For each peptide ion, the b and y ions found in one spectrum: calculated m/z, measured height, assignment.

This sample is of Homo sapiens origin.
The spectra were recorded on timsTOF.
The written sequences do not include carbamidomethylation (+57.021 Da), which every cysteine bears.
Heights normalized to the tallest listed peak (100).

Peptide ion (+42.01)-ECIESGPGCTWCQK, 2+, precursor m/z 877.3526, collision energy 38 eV
332.091 : 44 b2; 435.202 : 100 y3; 445.175 : 16 b3; 574.218 : 18 b4; 621.281 : 40 y4; 661.250 : 45 b5; 718.271 : 33 b6; 722.329 : 23 y5; 815.324 : 39 b7; 872.345 : 32 b8;
1036.434 : 28 y8; 1093.455 : 41 y9; 1180.487 : 26 y10; 1309.530 : 18 y11

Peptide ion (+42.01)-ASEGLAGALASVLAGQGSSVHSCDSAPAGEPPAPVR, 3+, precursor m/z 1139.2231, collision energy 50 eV
387.151 : 82 b4; 500.235 : 74 b5; 571.272 : 83 b6; 628.294 : 92 b7; 636.383 : 93 y6; 699.331 : 58 b8; 812.415 : 37 b9; 1053.487 : 38 y21²⁺; 1081.998 : 79 y22²⁺; 1174.058 : 100 y24²⁺;
1267.109 : 49 y26²⁺; 1302.627 : 40 y27²⁺; 1423.198 : 79 y30²⁺; 1458.717 : 51 y31²⁺; 1647.754 : 65 y16

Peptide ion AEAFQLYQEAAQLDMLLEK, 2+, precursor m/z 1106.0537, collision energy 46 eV
272.124 : 34 b3; 276.155 : 51 y2; 389.239 : 30 y3; 419.193 : 77 b4; 502.324 : 26 y4; 547.251 : 58 b5; 633.364 : 100 y5; 660.335 : 56 b6; 748.391 : 56 y6; 823.398 : 24 b7;
861.475 : 23 y7; 951.457 : 35 b8; 989.534 : 46 y8; 1060.571 : 32 y9; 1080.500 : 45 b9; 1131.608 : 18 y10; 1151.537 : 30 b10; 1222.574 : 19 b11; 1260.650 : 16 y11; 1350.632 : 34 b12;
1388.709 : 27 y12; 1551.772 : 43 y13; 1664.856 : 22 y14

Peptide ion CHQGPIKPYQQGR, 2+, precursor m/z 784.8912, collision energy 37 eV
298.097 : 99 b2; 426.155 : 100 b3; 483.177 : 69 b4; 748.374 : 46 y6; 821.409 : 35 b7; 876.469 : 28 y7; 989.553 : 58 y8; 1143.627 : 82 y10

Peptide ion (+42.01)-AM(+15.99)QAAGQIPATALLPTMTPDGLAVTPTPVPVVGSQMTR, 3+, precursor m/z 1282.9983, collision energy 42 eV
535.266 : 34 y4; 585.819 : 78 y11²⁺; 588.245 : 37 b6; 636.342 : 20 y12²⁺; 679.319 : 20 y6; 684.869 : 100 y13²⁺; 716.303 : 66 b7; 735.393 : 56 y14²⁺; 820.445 : 63 y16²⁺; 829.387 : 46 b8;
876.987 : 31 y17²⁺; 974.509 : 32 y9; 1011.538 : 32 y20²⁺; 1062.062 : 41 y21²⁺; 1098.525 : 30 b11; 1169.562 : 33 b12; 1170.630 : 19 y11; 1226.632 : 48 y24²⁺; 1271.678 : 24 y12; 1282.646 : 20 b13;
1283.174 : 36 y25²⁺; 1368.730 : 16 y13; 1395.730 : 33 b14; 1469.778 : 24 y14; 1509.804 : 63 y30²⁺; 1639.884 : 22 y16

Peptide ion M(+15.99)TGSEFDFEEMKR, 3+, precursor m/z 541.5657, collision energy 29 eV
249.090 : 37 b2; 282.152 : 43 y4²⁺; 303.214 : 25 y2; 393.144 : 27 b4; 420.208 : 24 y6²⁺; 434.254 : 39 y3; 477.721 : 42 y7²⁺; 551.255 : 63 y8²⁺; 563.297 : 73 y4; 615.777 : 43 y9²⁺;
659.293 : 100 y10²⁺; 669.255 : 25 b6; 687.803 : 85 y11²⁺; 692.340 : 54 y5; 738.327 : 36 y12²⁺; 784.282 : 18 b7; 839.408 : 42 y6; 931.350 : 9 b8; 954.435 : 58 y7; 1101.503 : 36 y8;
1230.546 : 11 y9

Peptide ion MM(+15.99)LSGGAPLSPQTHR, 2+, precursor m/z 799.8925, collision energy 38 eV
279.083 : 55 b2; 312.178 : 53 y2; 392.167 : 100 b3; 479.199 : 61 b4; 536.221 : 21 b5; 541.284 : 52 y4; 593.242 : 38 b6; 638.337 : 44 y5; 664.279 : 40 b7; 725.369 : 63 y6;
761.332 : 51 b8; 838.453 : 39 y7; 935.506 : 22 y8; 961.448 : 20 b10; 1006.543 : 89 y9; 1058.501 : 21 b11; 1063.564 : 75 y10; 1120.586 : 28 y11; 1207.618 : 22 y12; 1287.607 : 28 b13;
1320.702 : 21 y13

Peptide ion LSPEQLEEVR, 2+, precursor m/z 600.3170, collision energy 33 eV
274.187 : 100 y2; 403.230 : 60 y3; 532.273 : 88 y4; 645.357 : 89 y5; 773.415 : 70 y6; 902.458 : 96 y7; 999.511 : 97 y8

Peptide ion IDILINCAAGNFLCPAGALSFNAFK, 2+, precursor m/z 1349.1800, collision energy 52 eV
713.362 : 46 y6; 913.481 : 100 b8; 1041.540 : 96 b10; 1122.594 : 46 y11; 1282.625 : 56 y12; 1302.651 : 53 b12

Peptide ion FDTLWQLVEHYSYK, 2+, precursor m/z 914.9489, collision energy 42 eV
263.103 : 70 b2; 310.176 : 54 y2; 364.150 : 76 b3; 397.208 : 58 y3; 477.234 : 55 b4; 560.271 : 100 y4; 663.314 : 42 b5; 697.330 : 41 y5; 791.372 : 58 b6; 826.373 : 43 y6;
904.456 : 80 b7; 925.441 : 86 y7; 1003.525 : 27 b8; 1038.526 : 73 y8; 1132.567 : 24 b9; 1166.584 : 59 y9; 1269.626 : 21 b10; 1352.663 : 40 y10; 1432.690 : 16 b11; 1465.747 : 22 y11;
1519.722 : 47 b12